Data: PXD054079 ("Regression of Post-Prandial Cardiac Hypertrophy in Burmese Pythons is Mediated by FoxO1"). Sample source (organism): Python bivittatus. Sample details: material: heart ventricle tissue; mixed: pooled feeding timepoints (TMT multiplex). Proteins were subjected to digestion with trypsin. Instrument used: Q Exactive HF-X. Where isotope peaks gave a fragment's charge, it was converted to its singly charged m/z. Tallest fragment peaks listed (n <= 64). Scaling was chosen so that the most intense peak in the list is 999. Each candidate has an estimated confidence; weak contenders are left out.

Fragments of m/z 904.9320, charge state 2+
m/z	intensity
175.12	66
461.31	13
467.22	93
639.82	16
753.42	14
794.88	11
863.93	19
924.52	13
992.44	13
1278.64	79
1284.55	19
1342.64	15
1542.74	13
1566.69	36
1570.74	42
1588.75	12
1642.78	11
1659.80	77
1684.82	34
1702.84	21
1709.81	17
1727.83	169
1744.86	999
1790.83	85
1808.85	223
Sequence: (tmtpro)-RYEAQM(ox)QDYER, good
Formula: C70[13C]7H118N20[15N]2O26S; Theoretical neutral mass: 1807.8484 Da; Explained intensity: 27%; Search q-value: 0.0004; Source protein: Prefoldin subunit 6 (PFDN6, A0A9F2RDF5); Taxon: Python bivittatus; Residues whose order the peaks leave open: Y2-E3, A4-D8, Y9-E10
Interpreted peaks:
| m/z | ion |
|---|---|
| 1808.85 | parent |
| 467.22 | y3 |
| 1278.64 | b8-64 |
| 175.12 | y1 |
| 1570.74 | b10-64 |
| 1284.55 | y10-64 |
| 1342.64 | b8 |
| 753.42 | b3 |
| 461.31 | b1 |
| 992.44 | y8-64 |